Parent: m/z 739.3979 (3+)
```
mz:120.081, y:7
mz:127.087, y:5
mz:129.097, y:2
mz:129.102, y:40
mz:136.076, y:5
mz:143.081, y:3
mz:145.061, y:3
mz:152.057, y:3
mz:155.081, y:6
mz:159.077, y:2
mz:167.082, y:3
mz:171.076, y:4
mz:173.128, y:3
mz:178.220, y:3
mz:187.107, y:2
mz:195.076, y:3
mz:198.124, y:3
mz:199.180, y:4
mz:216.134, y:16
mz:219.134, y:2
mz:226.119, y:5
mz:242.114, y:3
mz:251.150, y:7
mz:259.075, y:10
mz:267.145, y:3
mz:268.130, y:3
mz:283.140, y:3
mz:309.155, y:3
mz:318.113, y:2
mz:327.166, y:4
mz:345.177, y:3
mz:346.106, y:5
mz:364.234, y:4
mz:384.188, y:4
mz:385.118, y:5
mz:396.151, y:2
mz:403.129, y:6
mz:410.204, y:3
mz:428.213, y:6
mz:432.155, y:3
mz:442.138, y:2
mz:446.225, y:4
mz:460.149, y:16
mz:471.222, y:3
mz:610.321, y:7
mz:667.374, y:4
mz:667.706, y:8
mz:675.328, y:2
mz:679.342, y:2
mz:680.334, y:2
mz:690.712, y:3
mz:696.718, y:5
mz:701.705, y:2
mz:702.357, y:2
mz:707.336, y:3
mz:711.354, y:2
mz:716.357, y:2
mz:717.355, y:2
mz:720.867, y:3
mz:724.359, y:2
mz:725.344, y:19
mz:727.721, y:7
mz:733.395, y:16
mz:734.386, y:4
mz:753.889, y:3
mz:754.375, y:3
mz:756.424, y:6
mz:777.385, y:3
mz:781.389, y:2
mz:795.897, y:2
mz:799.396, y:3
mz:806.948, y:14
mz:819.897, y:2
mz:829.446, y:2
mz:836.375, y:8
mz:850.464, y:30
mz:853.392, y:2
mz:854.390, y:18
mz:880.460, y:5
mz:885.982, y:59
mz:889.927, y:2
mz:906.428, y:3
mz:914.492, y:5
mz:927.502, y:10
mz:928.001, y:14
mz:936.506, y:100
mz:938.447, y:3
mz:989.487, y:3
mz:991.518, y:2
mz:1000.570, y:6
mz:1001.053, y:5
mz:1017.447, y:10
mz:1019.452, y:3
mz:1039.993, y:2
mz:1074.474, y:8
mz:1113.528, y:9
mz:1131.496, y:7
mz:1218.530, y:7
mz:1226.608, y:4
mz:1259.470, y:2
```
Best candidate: (ac)-SSKTASTNNIAQARRTVQQL [90%]
Molecular formula: C90H158N32O33; Calculated monoisotopic mass: 2215.1669 Da; Mass error: +2.2 ppm; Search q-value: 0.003; Protein's organism: Homo sapiens; Stretches of unproven order: S1-S2, N8-L20
Identified fragments: 756.424 y13 2+; 806.948 y14 2+; 850.464 y15 2+; 885.982 y16 2+; 936.506 y17 2+; 667.374 y18 3+; 345.177 b3; 446.225 b4; 927.502 y17-H2O 2+; 928.001 y17-NH3 2+; 327.166 b3-H2O; 428.213 b4-H2O; 733.395 precursor-H2O 3+; 667.706 y18 3+ isotope

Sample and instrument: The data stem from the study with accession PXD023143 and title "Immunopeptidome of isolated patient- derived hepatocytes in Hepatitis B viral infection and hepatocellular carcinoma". The sample was obtained from Homo sapiens. Conditions of this sample: extract: HLA-I bound peptides (immunoprecipitation). Measurement was carried out with no protease digestion. The instrument was Orbitrap Fusion Lumos, and the fragmentation method was HCD.